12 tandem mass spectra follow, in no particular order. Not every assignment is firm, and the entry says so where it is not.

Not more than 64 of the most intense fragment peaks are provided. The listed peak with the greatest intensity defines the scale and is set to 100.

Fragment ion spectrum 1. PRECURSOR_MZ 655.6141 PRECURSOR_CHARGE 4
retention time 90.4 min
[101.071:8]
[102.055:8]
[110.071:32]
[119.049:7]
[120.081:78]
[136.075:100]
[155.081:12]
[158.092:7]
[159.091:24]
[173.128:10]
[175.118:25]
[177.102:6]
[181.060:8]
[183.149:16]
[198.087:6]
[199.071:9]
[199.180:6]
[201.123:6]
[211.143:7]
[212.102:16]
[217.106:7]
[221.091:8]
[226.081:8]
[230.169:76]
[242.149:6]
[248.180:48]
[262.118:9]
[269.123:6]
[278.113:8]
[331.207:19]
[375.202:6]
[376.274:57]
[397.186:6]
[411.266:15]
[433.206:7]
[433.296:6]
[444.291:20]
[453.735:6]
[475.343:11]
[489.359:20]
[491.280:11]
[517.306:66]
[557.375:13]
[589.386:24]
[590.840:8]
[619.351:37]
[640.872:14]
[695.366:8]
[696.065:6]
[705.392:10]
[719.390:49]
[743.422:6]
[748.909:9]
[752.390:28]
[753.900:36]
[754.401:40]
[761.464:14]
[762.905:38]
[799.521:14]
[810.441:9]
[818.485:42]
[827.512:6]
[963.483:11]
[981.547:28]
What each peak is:
175.118: y1
331.207: y3
444.291: y4
557.375: y5
761.464: y7
818.485: y8
981.547: y9
491.280: y9^2+
411.266: b3^2+
517.306: b5^2+
590.840: b6^2+
619.351: b7^2+
719.390: b9^2+
762.905: b10^2+
158.092: y1-NH3
753.900: b10-H2O^2+
810.441: b11-H2O^2+
173.128: internal SI-CO
201.123: internal SI
221.091: internal YG
262.118: internal GGF
278.113: internal YGG
375.202: internal GGFL
102.055: E immonium
120.081: F immonium
136.075: Y immonium
230.169: intact tag
754.401: b10-H2O^2+ 13C
Candidate: (tmt)-SFK(tmt)PDFGAESIYGGFLLGVR at M+1 99%
Modified residues: a TMT 6/10/11-plex tag on the N-terminus and a TMT 6/10/11-plex tag on K3
Formula: C118[13C]8H190N26[15N]2O32
Cleavages seen: 13 of 19
Order not fixed by the main ion series: S1-K3, P4-D5, A8-E9, G14-F15, G18-V19

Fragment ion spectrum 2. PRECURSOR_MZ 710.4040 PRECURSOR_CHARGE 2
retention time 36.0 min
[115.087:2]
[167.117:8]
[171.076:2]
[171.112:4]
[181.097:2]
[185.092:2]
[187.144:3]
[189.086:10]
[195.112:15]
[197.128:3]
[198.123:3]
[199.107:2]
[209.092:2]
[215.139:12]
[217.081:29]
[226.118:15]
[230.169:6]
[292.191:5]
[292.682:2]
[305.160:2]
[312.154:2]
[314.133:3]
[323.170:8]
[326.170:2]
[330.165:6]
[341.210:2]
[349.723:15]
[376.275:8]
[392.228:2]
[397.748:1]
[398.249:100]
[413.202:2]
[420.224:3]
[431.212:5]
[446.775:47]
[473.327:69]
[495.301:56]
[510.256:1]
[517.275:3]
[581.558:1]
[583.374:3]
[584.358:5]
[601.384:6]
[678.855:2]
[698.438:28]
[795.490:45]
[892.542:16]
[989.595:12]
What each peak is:
376.275: y1
473.327: y2
601.384: y3
698.438: y4
795.490: y5
398.249: y5^2+
892.542: y6
446.775: y6^2+
989.595: y7
495.301: y7^2+
217.081: b2
330.165: b3
431.212: b4
583.374: y3-H2O
584.358: y3-NH3
312.154: b3-H2O
413.202: b4-H2O
510.256: b5-H2O
189.086: a2
167.117: internal PP-CO
171.112: internal TP-CO
181.097: internal TP-H2O
187.144: internal IT-CO
195.112: internal PP
197.128: internal IT-H2O
198.123: internal PQ-CO
199.107: internal TP
215.139: internal IT
226.118: internal PQ
323.170: internal PPQ
420.224: internal PPPQ
517.275: internal PPPPQ
230.169: intact tag
Candidate: SEITPPPPQPK(tmt) 99%
Modified residues: a TMT 6/10/11-plex tag on K11
Formula: C62[13C]4H107N14[15N]O19
Cleavages seen: 9 of 10
Order not fixed by the main ion series: S1-E2

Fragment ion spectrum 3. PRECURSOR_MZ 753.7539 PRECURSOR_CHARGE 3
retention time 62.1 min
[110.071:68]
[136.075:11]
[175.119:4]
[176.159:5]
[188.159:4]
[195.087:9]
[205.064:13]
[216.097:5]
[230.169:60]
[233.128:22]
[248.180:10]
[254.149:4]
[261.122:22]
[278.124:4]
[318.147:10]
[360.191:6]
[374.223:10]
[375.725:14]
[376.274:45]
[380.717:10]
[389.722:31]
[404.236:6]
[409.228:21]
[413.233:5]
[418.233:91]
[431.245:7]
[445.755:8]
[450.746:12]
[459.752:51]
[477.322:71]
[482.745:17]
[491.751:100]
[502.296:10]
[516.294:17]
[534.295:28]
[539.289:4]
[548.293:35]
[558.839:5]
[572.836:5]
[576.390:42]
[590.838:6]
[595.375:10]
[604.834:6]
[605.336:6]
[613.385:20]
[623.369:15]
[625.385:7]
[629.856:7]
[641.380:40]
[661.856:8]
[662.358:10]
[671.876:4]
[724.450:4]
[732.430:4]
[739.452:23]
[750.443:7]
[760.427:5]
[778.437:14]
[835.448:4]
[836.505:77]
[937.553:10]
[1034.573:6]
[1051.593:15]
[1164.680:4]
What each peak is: -
Candidate: no confident match

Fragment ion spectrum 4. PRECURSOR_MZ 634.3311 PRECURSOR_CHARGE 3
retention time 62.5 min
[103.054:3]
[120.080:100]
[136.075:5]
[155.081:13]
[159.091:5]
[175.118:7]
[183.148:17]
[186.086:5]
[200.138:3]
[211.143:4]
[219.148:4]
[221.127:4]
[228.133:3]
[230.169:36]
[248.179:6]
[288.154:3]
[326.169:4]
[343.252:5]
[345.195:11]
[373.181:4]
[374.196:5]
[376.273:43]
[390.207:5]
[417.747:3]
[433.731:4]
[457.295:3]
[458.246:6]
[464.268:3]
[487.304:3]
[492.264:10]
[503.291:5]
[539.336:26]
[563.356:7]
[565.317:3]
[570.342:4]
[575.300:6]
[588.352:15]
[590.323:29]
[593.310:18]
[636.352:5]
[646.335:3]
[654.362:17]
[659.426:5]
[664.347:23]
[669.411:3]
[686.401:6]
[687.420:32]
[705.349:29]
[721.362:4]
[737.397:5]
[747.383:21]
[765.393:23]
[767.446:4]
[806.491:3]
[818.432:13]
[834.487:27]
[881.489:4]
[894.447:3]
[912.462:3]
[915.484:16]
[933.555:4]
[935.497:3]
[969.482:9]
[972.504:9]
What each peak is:
175.118: y1
390.207: y3
503.291: y4
590.323: y5
705.349: y6
818.432: y7
915.484: y8
458.246: y8^2+
972.504: y9
345.195: b1
492.264: b2
593.310: b3
373.181: y3-NH3
575.300: b3-H2O
464.268: a2
565.317: a3
326.169: internal PLD
120.080: F immonium
230.169: intact tag
Candidate: (tmt)-DFTSTFGPLDSLNTR at M+1 90%
Modified residues: a TMT 6/10/11-plex tag on the N-terminus
Formula: C81[13C]4H131N20[15N]O28
Cleavages seen: 11 of 14
Order not fixed by the main ion series: S4-F6, N13-T14

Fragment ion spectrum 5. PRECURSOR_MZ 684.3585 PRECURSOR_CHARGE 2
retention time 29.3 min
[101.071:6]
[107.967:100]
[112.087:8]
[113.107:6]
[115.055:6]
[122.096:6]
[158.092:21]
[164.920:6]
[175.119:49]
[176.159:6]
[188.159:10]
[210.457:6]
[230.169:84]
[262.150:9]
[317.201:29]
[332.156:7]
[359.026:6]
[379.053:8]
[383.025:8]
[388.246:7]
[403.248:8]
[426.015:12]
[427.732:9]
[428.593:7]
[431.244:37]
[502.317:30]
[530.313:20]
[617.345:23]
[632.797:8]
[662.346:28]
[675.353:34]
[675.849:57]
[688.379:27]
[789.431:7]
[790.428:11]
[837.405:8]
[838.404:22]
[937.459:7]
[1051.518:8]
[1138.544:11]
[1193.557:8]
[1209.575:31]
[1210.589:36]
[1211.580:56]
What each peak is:
175.119: y1
262.150: y2
837.405: y8
317.201: b1
431.244: b2
530.313: b3
617.345: b4
688.379: b5
789.431: b6
158.092: y1-NH3
332.156: y3-NH3
403.248: a2
502.317: a3
101.071: Q immonium
112.087: R-NH3 immonium
230.169: intact tag
790.428: b6 13C
838.404: y8 13C
Candidate: (tmt)-SNVSATTQSSR at M+1 99%
Modified residues: a TMT 6/10/11-plex tag on the N-terminus
Formula: C51[13C]4H96N17[15N]O22
Cleavages seen: 8 of 10
Order not fixed by the main ion series: T7-S9

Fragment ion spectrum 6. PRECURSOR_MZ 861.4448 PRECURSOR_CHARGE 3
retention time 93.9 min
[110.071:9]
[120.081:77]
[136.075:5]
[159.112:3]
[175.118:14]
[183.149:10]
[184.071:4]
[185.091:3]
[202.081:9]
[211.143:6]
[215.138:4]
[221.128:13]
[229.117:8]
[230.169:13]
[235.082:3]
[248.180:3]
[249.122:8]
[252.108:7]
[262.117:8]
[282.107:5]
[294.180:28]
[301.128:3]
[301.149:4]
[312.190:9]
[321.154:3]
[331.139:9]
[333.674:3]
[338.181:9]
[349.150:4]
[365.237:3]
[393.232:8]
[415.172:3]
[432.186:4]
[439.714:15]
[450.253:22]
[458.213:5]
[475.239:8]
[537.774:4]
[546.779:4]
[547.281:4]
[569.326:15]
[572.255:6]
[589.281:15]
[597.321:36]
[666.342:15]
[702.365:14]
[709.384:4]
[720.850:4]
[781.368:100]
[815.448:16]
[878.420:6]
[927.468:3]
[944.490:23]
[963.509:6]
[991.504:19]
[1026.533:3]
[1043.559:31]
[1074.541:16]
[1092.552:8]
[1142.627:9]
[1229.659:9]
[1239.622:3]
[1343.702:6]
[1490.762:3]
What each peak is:
175.118: y1
338.181: y2
475.239: y3
589.281: y4
702.365: y5
815.448: y6
944.490: y7
1043.559: y8
1142.627: y9
1229.659: y10
1343.702: y11
1490.762: y12
393.232: b1
450.253: b2
597.321: b3
666.342: b4
781.368: b5
878.420: b6
991.504: b7
1092.552: b8
1239.622: b9
321.154: y2-NH3
458.213: y3-NH3
572.255: y4-NH3
927.468: y7-NH3
1026.533: y8-NH3
1074.541: b8-H2O
365.237: a1
569.326: a3
963.509: a7
183.149: internal PL-CO
184.071: internal NS-H2O
202.081: internal NS
211.143: internal PL
215.138: internal LT
221.128: internal TF-CO
229.117: internal VE
249.122: internal TF
252.108: internal NH
262.117: internal FN
282.107: internal S(-h2o)DP
294.180: internal PLT-H2O
301.128: internal HY
301.149: internal NSV
312.190: internal PLT
331.139: internal FNS-H2O
349.150: internal FNS
415.172: internal NHY
110.071: H immonium
120.081: F immonium
136.075: Y immonium
230.169: intact tag
Candidate: (tmt)-YGFS(-h2o)DPLTFNSVVELINHYR 85%
Modified residues: a TMT 6/10/11-plex tag on the N-terminus and dehydration on S4
Formula: C118[13C]4H177N28[15N]O33
Cleavages seen: 19 of 19
Order not fixed by the main ion series: none

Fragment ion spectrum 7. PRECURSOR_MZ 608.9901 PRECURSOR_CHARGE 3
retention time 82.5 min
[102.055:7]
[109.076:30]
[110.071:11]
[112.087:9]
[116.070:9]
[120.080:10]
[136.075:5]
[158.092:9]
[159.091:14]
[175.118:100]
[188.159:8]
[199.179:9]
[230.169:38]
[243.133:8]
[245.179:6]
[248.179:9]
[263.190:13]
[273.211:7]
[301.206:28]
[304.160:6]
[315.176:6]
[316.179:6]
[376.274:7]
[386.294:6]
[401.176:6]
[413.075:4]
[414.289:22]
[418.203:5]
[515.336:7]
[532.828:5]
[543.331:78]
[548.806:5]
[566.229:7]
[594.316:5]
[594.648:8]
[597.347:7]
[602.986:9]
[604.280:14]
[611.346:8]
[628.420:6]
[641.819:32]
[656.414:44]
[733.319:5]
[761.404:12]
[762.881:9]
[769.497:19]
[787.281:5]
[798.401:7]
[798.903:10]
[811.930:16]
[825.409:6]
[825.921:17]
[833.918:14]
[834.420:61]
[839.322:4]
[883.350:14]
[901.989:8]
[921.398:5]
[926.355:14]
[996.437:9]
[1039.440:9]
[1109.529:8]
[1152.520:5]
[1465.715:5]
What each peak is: -
Candidate: unassigned

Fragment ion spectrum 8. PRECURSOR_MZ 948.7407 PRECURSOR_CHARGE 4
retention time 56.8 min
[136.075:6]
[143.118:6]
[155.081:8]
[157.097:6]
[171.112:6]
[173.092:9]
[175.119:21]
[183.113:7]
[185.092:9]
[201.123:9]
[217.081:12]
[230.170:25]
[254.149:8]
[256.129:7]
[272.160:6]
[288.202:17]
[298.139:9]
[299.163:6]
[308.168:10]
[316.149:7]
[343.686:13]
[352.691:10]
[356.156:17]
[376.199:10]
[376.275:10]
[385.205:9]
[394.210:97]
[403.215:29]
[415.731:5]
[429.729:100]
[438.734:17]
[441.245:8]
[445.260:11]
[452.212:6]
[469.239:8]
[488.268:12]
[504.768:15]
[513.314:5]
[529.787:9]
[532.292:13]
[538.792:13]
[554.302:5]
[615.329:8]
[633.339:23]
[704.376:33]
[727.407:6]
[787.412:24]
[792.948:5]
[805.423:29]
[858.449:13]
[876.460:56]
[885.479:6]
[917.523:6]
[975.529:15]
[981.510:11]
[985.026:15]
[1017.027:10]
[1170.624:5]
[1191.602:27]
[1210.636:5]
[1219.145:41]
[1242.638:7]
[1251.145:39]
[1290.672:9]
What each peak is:
175.119: y1
288.202: y2
981.510: y16^2+
1017.027: y17^2+
1251.145: y22^2+
445.260: b3
532.292: b4
633.339: b5
704.376: b6
805.423: b7
876.460: b8
975.529: b9
1191.602: b11
1290.672: b12
727.407: y6-CH4SO
452.212: y7-NH3^2+
985.026: y17-CH4SO^2+
1219.145: y22-CH4SO^2+
1242.638: y22-NH3^2+
615.329: b5-H2O
787.412: b7-H2O
858.449: b8-H2O
254.149: internal TAV-H2O
272.160: internal TAV
298.139: internal VTD-H2O
316.149: internal VTD
356.156: internal PSGN
469.239: internal PSGNL
230.170: intact tag
Candidate: (tmt)-SGASTATAVTDVPSGNLAGAGEAGK(tmt)LEEVM(ox)QELR at M+1 90%
Modified residues: a TMT 6/10/11-plex tag on the N-terminus, a TMT 6/10/11-plex tag on K25 and oxidation on M30
Formula: C153[13C]8H270N42[15N]2O58S
Cleavages seen: 13 of 33
Order not fixed by the main ion series: S1-A3, T10-D11, P13-L17, G19-E32

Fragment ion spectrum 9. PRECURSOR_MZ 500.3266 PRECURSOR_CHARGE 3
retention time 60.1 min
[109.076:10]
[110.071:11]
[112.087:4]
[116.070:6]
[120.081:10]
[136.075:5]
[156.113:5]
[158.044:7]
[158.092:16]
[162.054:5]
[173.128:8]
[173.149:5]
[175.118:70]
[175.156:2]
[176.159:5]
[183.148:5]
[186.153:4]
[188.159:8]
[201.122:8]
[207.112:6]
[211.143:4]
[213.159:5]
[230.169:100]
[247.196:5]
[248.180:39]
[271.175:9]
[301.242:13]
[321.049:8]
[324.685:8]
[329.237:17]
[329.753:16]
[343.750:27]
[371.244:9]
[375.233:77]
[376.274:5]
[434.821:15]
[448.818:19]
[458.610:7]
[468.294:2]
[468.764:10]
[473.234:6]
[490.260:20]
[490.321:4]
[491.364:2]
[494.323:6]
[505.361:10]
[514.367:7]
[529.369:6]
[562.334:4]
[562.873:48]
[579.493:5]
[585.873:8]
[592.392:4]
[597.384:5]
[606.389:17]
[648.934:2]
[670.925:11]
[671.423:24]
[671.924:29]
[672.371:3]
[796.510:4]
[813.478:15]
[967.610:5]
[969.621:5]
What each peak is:
175.118: y1
375.233: y3
490.260: y4
813.478: y7
585.873: y8^2+
329.237: b1
343.750: b2^2+
448.818: b4^2+
505.361: b5^2+
562.873: b6^2+
606.389: b7^2+
158.092: y1-NH3
271.175: y2-NH3
473.234: y4-NH3
597.384: b7-H2O^2+
301.242: a1
494.323: precursor-H2O^3+
173.128: internal SI-CO
183.148: internal PL-CO
201.122: internal SI
211.143: internal PL
112.087: R-NH3 immonium
230.169: intact tag
Candidate: (tmt)-VK(tmt)PLLN(deam)SIR 99%
Modified residues: a TMT 6/10/11-plex tag on the N-terminus, a TMT 6/10/11-plex tag on K2 and deamidation on N6
Formula: C63[13C]8H125N15[15N]2O17
Cleavages seen: 7 of 8
Order not fixed by the main ion series: P3-L4

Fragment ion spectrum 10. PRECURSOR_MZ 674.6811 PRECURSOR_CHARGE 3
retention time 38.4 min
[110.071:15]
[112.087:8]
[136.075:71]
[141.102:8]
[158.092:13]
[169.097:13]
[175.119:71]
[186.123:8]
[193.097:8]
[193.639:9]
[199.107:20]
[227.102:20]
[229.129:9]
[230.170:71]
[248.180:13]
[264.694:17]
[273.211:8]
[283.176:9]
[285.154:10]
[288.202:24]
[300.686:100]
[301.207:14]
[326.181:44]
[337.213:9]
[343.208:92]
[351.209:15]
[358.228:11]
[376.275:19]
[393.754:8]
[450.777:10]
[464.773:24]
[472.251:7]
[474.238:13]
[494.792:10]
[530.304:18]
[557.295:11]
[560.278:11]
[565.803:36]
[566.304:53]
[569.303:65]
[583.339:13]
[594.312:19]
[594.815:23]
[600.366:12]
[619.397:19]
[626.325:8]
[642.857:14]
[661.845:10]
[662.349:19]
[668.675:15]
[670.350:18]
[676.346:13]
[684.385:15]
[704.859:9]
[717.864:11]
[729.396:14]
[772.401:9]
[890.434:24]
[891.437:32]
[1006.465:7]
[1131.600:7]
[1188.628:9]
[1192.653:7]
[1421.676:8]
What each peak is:
175.119: y1
343.208: y3
472.251: y4
569.303: y5
285.154: y5^2+
670.350: y6
890.434: y8
193.639: b1^2+
600.366: b3
300.686: b3^2+
351.209: b4^2+
464.773: b6^2+
565.803: b8^2+
594.312: b9^2+
158.092: y1-NH3
229.129: y2-NH3
326.181: y3-NH3
583.339: b3-NH3
684.385: b4-NH3
557.295: b8-NH3^2+
141.102: internal PA-CO
169.097: internal PA
199.107: internal TP
227.102: internal PE
112.087: R-NH3 immonium
136.075: Y immonium
230.170: intact tag
566.304: b8^2+ 13C
594.815: b9^2+ 13C
891.437: y8 13C
Candidate: (tmt)-RVDTLNSDGYTPEPAR at M+2 99%
Modified residues: a TMT 6/10/11-plex tag on the N-terminus
Formula: C83[13C]4H139N24[15N]O30
Cleavages seen: 11 of 15
Order not fixed by the main ion series: V2-D3, L5-N6, S7-D8, P14-A15

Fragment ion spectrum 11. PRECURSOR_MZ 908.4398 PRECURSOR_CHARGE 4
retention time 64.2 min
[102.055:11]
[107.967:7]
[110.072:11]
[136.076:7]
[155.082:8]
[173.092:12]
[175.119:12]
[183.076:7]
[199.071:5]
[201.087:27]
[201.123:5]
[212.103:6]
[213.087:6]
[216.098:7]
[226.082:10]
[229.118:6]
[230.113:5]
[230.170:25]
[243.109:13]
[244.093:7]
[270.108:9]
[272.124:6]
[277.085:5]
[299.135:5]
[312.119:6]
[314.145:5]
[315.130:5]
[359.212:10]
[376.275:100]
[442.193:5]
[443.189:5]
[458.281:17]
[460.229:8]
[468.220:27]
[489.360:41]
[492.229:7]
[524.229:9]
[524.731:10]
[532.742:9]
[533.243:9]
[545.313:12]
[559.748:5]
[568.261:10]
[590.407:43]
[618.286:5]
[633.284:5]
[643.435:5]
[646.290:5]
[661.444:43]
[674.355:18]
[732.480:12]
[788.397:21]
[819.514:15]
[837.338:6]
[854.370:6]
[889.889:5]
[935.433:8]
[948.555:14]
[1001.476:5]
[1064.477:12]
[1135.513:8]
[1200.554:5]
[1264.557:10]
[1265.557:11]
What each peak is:
376.275: y1
489.360: y2
590.407: y3
661.444: y4
732.480: y5
819.514: y6
948.555: y7
359.212: b1
458.281: b2
545.313: b3
674.355: b4
788.397: b5
935.433: b6
1064.477: b7
1135.513: b8
1264.557: b9
643.435: y4-H2O
1200.554: b9-CH4SO
155.082: internal TA-H2O
173.092: internal TA
183.076: internal EA-H2O
201.087: internal EA
201.123: internal TV
212.103: internal QT-H2O
216.098: internal SQ
226.082: internal EN-H2O
229.118: internal VE
230.113: internal QT
243.109: internal NQ
244.093: internal EN
272.124: internal AEA
277.085: internal M(ox)E
314.145: internal NQA
315.130: internal AEN
443.189: internal AENQ
102.055: E immonium
230.170: intact tag
1265.557: b9 13C
Candidate: (tmt)-EVSENM(ox)EAEAENQAESQTAEGTVESAATIK(tmt) at M+3 70%; else (tmt)-EVSENM(ox)EAEAEN(deam)QAESQTAEGTVESAATIK(tmt) at M+2 20%
The extra dalton could be deamidation or an isotope peak.

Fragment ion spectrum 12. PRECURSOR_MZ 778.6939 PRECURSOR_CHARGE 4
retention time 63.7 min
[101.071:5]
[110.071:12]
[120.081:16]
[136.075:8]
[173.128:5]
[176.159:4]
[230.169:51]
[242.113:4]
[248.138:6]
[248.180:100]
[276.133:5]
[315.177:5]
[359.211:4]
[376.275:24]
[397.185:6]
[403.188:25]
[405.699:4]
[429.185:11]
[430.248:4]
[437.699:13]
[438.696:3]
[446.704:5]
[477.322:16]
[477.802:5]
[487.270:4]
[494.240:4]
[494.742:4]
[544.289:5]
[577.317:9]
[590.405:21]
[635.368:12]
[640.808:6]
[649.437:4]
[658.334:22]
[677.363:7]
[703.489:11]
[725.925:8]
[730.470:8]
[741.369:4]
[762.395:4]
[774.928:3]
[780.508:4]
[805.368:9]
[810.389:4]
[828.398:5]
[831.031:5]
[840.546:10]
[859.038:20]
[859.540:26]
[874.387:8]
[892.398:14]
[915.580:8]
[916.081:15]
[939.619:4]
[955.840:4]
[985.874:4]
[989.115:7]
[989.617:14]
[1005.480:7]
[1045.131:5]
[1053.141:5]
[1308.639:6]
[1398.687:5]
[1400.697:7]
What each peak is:
376.275: y1
477.322: y2
590.405: y3
703.489: y4
840.546: y5
939.619: y6
730.470: y8^2+
859.038: y11^2+
915.580: y12^2+
989.115: y13^2+
1053.141: y14^2+
359.211: b1
430.248: b2
487.270: b3
544.289: b4
658.334: b5
805.368: b6
892.398: b7
1005.480: b8
741.369: b6-CH4SO
828.398: b7-CH4SO
874.387: b7-H2O
101.071: Q immonium
110.071: H immonium
120.081: F immonium
136.075: Y immonium
230.169: intact tag
859.540: y11^2+ 13C
916.081: y12^2+ 13C
989.617: y13^2+ 13C
Candidate: (tmt)-EAGGNM(ox)SIQFLGTVYK(tmt)VHILTK(tmt) at M+2 99%
Modified residues: a TMT 6/10/11-plex tag on the N-terminus, oxidation on M6, a TMT 6/10/11-plex tag on K16 and a TMT 6/10/11-plex tag on K22
Formula: C133[13C]12H236N31[15N]3O38S
Cleavages seen: 18 of 21
Order not fixed by the main ion series: G12-V14, Y15-K16

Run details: The sample was obtained from Mus musculus. Affinity purification of biotin-tagged PI3K p110δ from primary mouse CD4+ T cells, compared with control purifications from BirA-only mice, identifies the p110δ interactome. Purifications from unstimulated and TCR-stimulated cells were compared, and the interactome of naïve CD4+ T cells was compared with that of IL-2-expanded T cell blasts. Three independent experiments were TMT10plex-labelled and pooled. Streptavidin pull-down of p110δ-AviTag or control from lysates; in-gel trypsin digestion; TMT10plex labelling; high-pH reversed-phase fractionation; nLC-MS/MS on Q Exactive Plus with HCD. The sample: material: CD4+ T cell blasts; extract: streptavidin affinity purification; mixed: p110δ-AviTag vs control pull-down, unstimulated vs TCR-stimulated. The enzyme used for digestion was trypsin. The instrument in this experiment was Q Exactive Plus; ions were fragmented by HCD.